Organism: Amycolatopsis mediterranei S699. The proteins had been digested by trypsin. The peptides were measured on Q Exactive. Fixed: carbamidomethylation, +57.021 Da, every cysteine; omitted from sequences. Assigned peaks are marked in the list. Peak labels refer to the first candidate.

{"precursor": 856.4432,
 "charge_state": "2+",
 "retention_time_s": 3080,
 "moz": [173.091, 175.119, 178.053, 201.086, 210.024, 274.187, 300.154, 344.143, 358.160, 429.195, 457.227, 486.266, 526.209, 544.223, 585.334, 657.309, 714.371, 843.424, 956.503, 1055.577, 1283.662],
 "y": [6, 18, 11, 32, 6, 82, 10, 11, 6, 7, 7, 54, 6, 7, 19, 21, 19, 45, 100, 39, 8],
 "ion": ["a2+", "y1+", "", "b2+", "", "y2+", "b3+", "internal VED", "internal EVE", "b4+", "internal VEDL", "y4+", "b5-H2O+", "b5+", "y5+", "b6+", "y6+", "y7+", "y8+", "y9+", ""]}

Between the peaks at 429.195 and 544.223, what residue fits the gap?
The two peaks differ by 115.028; this matches aspartate (D), residue mass 115.027.

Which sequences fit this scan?
AEVEDLVLEEVPDVR 99%

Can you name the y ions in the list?
y1, y2, y4, y5, y6, y7, y8 and y9.

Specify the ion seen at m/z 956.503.
The peak at m/z 956.503 comes from y8+, that is, the last 8 residues (LEEVPDVR), charge 1+.

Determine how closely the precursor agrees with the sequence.
The theoretical m/z is 856.4411, which gives an error of +2.5 ppm.